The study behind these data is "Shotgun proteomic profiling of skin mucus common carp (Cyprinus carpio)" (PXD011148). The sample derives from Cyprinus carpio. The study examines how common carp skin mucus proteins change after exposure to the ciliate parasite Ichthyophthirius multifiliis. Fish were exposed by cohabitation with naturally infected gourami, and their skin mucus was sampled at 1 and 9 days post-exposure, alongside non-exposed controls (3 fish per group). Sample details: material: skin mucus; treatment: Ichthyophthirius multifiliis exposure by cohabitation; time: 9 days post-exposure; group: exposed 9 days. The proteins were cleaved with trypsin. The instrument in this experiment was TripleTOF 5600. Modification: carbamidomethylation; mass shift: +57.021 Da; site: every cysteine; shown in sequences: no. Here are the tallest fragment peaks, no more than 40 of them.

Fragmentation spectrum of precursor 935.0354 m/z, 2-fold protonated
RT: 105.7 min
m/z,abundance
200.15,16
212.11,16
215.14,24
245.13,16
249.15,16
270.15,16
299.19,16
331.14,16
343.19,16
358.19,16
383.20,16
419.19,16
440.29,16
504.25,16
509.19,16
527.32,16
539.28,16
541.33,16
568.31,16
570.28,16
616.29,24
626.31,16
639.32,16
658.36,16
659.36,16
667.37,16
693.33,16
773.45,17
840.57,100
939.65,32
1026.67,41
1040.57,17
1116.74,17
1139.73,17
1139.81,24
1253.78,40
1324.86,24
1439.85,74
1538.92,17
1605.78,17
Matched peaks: 840.57 y(7), 939.65 y(8), 1026.67 y(9), 1139.73 y(10), 1253.78 y(11), 1439.85 y(13), 1538.92 y(14), 331.14 b(3), 440.29 internal VLNL
Candidates, best first:
- GCIVDANLSVLNLVIIR (0.90)
PTMs: only the fixed ones; Molecular formula: C82H145N23O24S; Calculated mass: 1868.0554 Da; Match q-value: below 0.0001; Order taken from the database: G1-I3, D5-A6, L11-R17